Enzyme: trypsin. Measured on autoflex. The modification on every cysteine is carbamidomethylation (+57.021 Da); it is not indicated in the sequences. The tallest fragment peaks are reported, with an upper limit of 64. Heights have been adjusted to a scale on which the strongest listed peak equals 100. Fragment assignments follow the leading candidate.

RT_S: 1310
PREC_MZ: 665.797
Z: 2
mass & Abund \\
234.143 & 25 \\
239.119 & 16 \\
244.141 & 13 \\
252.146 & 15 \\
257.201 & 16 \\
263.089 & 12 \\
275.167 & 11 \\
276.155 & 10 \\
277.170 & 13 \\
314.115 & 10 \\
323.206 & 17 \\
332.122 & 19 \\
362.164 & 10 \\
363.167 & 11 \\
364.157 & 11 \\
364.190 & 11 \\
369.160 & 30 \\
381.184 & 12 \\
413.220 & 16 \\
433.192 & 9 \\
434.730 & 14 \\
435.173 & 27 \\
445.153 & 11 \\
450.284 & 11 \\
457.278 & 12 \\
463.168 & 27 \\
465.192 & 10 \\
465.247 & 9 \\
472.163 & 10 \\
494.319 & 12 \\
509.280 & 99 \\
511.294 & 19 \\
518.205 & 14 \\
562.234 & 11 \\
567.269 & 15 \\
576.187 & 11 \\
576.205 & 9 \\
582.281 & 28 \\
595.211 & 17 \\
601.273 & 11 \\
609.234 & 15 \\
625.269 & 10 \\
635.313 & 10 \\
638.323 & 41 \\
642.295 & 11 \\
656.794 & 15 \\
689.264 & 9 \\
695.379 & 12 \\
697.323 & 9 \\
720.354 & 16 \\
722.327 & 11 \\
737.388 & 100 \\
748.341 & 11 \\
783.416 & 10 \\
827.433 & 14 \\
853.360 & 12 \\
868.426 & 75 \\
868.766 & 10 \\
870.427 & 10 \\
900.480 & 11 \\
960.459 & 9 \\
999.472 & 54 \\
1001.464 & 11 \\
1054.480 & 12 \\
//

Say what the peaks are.
275.17 [y2 +QK], 509.28 [y4 +PH], 638.32 [y5 +E], 737.39 [y6 +V], 868.43 [y7 +M], 999.47 [y8 +M], 601.27 [y10²⁺ +AM], 332.12 [b3 +EAM], 463.17 [b4 +M], 720.35 [y6-NH3], 314.12 [b3-H2O], 445.15 [b4-H2O], 576.21 [b5-H2O], 435.17 [a4], 656.79 [precursor-H2O²⁺], 364.16 [internal-EPH]

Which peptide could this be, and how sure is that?
EAMMMVEPHQK (confident)

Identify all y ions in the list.
y2, y4, y5, y6, y7, y8 and y10.

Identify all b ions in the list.
b3 and b4.